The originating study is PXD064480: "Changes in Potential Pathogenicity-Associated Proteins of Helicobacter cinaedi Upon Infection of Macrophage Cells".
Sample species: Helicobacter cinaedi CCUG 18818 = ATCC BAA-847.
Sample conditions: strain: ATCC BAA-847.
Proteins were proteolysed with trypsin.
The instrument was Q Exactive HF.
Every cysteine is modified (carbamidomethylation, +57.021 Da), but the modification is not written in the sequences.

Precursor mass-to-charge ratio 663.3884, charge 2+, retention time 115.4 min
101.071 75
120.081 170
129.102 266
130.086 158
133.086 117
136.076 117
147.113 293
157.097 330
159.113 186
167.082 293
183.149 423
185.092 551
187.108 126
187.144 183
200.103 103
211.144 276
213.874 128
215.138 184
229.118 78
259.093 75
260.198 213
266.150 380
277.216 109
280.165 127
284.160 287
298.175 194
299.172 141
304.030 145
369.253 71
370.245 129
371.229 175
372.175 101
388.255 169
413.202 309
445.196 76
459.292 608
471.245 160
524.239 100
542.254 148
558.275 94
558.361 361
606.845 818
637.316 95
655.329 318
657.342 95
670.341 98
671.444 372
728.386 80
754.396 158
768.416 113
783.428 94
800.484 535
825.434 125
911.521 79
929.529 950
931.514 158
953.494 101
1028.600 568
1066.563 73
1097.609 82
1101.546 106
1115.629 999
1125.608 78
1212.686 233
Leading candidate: IPSVEELVAQIK
ID confidence: 99%
Mods: none | Error: +1.5 ppm | Cleavages seen: 11 of 11 | Protein match: 5-methyltetrahydropteroyltriglutamate--homocysteine S-methyltransferase (metE, A0AAI8QHW5) | Protein positions: 697-708 | Measured neutral mass: 1324.762 Da | Stretches of unproven order: none
Peak assignments:
mz,ion
101.071,Q immonium
129.102,y1-18
130.086,y1-17
147.113,y1
157.097,internal PS-28
159.113,internal SV-28
167.082,internal PS-18
183.149,a2
185.092,internal PS
187.108,internal SV
200.103,internal AQ
211.144,b2
229.118,internal VE
259.093,internal EE
260.198,y2
266.150,internal PSV-18
280.165,b3-18
284.160,internal PSV
298.175,b3
299.172,internal VAQ
370.245,y3-18
371.229,y3-17
372.175,internal EEL
388.255,y3
413.202,internal PSVE
445.196,internal SVEE
459.292,y4
471.245,internal VEEL
558.361,y5
606.845,y11^2+
637.316,b6-18
655.329,b6
671.444,y6
768.416,b7
800.484,y7
911.521,y8-18
929.529,y8
1028.600,y9
1115.629,y10
1212.686,y11